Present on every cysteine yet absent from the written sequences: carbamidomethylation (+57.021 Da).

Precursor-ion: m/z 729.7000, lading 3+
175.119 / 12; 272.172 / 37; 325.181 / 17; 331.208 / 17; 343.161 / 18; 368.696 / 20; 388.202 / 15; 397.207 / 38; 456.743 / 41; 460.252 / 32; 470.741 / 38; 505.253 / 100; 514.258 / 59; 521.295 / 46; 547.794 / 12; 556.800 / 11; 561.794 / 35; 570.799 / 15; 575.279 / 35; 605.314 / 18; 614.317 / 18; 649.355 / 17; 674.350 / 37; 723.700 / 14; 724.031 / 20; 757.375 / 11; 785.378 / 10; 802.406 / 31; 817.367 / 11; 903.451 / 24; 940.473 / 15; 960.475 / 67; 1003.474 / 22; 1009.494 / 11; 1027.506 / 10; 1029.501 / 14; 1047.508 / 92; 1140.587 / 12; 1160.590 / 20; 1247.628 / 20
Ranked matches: {"RNLHQSGFSLSGTQVDEGVR": "very high, 99%"}
Modifications: none
Chemical formula: C91H147N31O32
Precursor error: -2.1 ppm
Matched intensity: 88%
Backbone bonds with an ion: 15 of 19
From protein: Dihydropyrimidinase-related protein 3 (DPYSL3, Q14195)
Taxon: Homo sapiens
Precursor neutral mass: 2186.078 Da
Residues whose order the peaks leave open: R1-H4, G18-V19
Fragment assignments: 175.119 = y1; 325.181 = b5++; 331.208 = y3; 343.161 = int QVD; 368.696 = b6++; 388.202 = b7-H2O++; 397.207 = b7++; 460.252 = y4; 470.741 = b8++; 505.253 = b9-H2O++; 514.258 = b9++; 521.295 = b4; 561.794 = b10-H2O++; 570.799 = b10++; 575.279 = y5; 605.314 = b11-H2O++; 614.317 = b11++; 649.355 = b5; 674.350 = y6; 723.700 = precursor-H2O+++; 724.031 = precursor-NH3+++; 757.375 = b14++; 785.378 = y7-NH3; 802.406 = y7; 903.451 = y8; 940.473 = b8; 960.475 = y9; 1009.494 = b9-H2O; 1027.506 = b9; 1029.501 = y10-H2O; 1047.508 = y10; 1140.587 = b10; 1160.590 = y11; 1247.628 = y12

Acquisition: Sampled organism(s): Homo sapiens. Tandem mass spectra were obtained by HCD.